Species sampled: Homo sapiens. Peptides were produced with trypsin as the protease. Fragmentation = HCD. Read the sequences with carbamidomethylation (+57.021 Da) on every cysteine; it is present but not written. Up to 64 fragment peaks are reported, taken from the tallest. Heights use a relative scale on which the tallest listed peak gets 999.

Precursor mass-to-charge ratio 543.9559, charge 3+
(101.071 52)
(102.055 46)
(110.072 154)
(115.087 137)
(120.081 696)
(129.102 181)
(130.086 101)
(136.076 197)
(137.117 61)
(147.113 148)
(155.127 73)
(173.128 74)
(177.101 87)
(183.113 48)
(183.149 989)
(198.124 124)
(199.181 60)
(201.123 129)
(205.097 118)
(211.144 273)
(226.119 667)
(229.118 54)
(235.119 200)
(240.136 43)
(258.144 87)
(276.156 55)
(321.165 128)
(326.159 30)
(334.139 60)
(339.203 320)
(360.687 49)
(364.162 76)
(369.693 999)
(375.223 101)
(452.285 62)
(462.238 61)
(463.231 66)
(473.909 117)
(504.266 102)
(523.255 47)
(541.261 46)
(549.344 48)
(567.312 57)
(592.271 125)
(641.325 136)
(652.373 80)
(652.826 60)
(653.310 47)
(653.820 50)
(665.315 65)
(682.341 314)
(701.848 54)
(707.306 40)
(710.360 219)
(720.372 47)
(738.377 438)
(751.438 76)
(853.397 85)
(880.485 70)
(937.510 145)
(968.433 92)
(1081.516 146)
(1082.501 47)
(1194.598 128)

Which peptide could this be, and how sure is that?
{"PLPQLLDDPHEVEK": "99%"}

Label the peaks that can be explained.
imm. Q (101.071), imm. E (102.055), imm. H (110.072), y1-H2O (129.102), y1-NH3 (130.086), y1 (147.113), a2 (183.149), internal PQ-CO (198.124), internal LD-CO (201.123), b2 (211.144), internal PQ (226.119), internal LD (229.118), internal PH (235.119), y2-H2O (258.144), y2 (276.156), y5²⁺ (321.165), internal LPQ (339.203), y6-H2O²⁺ (360.687), internal PHE (364.162), y6²⁺ (369.693), y3 (375.223), internal LPQL (452.285), internal PHEV (463.231), y12³⁺ (473.909), y4 (504.266), y9²⁺ (541.261), b5 (549.344), internal PQLLD (567.312), internal PHEVE (592.271), y5 (641.325), y11-H2O²⁺ (652.826), internal PQLLDD (682.341), y12-NH3²⁺ (701.848), y12²⁺ (710.360), y6-H2O (720.372), y6 (738.377), y7 (853.397), y8 (968.433), y9 (1081.516), y10 (1194.598)